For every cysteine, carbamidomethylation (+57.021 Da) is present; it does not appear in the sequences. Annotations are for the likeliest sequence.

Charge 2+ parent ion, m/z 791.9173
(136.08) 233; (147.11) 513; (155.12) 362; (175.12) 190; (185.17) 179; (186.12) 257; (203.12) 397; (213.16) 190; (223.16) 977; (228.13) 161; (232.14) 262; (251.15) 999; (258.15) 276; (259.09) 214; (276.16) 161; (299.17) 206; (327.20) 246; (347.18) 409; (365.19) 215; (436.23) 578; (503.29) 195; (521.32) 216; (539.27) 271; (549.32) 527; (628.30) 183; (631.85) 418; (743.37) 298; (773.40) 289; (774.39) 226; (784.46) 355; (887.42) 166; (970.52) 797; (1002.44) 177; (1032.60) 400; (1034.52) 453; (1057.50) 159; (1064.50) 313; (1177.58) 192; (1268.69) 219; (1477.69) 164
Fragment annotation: 147.11 = y1 +K | 1034.52 = y9 | 251.15 = b2 +HL | 365.19 = b3 +N | 436.23 = b4 +A | 549.32 = b5 +L | 539.27 = b10²⁺ | 970.52 = y9-CH4SO | 1268.69 = y12-CH4SO | 347.18 = b3-H2O | 223.16 = a2 | 521.32 = a5 | 299.17 = int. LNA | 628.30 = int. PETSNV
Peptide: HLNALPETSNVM[Oxidation]LK
P(correct): 0.90
Modifications: oxidation on M12
Calculated monoisotopic mass: 1581.8185 Da
Mass error: +1.0 ppm
Matched intensity: 50%
Bonds covered: 6 of 13
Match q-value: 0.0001
Organism: Fusobacterium nucleatum
Measured neutral mass: 1581.820 Da

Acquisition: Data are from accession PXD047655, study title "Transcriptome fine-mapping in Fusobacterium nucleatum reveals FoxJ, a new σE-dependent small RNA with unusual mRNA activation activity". Sample species: Fusobacterium nucleatum subsp. nucleatum ATCC 23726. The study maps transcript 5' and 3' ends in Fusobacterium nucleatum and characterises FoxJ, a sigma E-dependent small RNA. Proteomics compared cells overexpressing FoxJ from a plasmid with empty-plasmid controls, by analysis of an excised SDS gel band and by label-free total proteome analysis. The digestion used trypsin. For these measurements the instrument was Orbitrap Fusion and fragmentation was done by HCD.